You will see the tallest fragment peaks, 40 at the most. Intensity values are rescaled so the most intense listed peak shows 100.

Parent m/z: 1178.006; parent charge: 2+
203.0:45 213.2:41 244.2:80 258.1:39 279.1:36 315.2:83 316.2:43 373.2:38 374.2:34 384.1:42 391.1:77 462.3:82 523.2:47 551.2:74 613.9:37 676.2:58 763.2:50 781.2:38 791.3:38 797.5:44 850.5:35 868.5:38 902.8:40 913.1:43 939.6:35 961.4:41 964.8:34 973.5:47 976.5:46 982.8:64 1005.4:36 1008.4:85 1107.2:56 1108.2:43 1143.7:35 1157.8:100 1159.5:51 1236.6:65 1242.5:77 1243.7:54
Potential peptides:
1. WGFC[Carbamidomethyl]PDPTSAEVGC[Carbamidomethyl]DTIWEK, 99%
Modifications: carbamidomethylation on C4 and carbamidomethylation on C14
Chemical formula: C104H147N25O34S2
Theoretical neutral mass: 2353.9984 Da
Bond coverage: 9 of 19
Protein: Secretory phospholipase A2 receptor (PLA2R1, Q13018)
Protein positions: 216-235
Taxon: Homo sapiens
Order taken from the database: W1-G2, P5-D6, P7-T8, S9-A10, E11-V12, G13-C14, T16-K20
Annotated peaks:
203.0 45 unassigned
213.2 41 unassigned
244.2 80 b2+
258.1 39 unassigned
279.1 36 unassigned
315.2 83 unassigned
316.2 43 unassigned
373.2 38 unassigned
374.2 34 unassigned
384.1 42 unassigned
391.1 77 b3+
462.3 82 unassigned
523.2 47 unassigned
551.2 74 b4+
613.9 37 unassigned
676.2 58 y5+
763.2 50 b6+
781.2 38 unassigned
791.3 38 y6+
797.5 44 unassigned
850.5 35 unassigned
868.5 38 unassigned
902.8 40 y16++
913.1 43 unassigned
939.6 35 unassigned
961.4 41 b8+
964.8 34 unassigned
973.5 47 unassigned
976.5 46 unassigned
982.8 64 y17++
1005.4 36 unassigned
1008.4 85 y8+
1107.2 56 unassigned
1108.2 43 unassigned
1143.7 35 unassigned
1157.8 100 unassigned
1159.5 51 unassigned
1236.6 65 y10+
1242.5 77 unassigned
1243.7 54 unassigned

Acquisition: Taxonomy: Homo sapiens. The peptides come from proteins digested with trypsin. Instrument used: Orbitrap Fusion Lumos. MS2 resolution: low (0.5 m/z tolerance).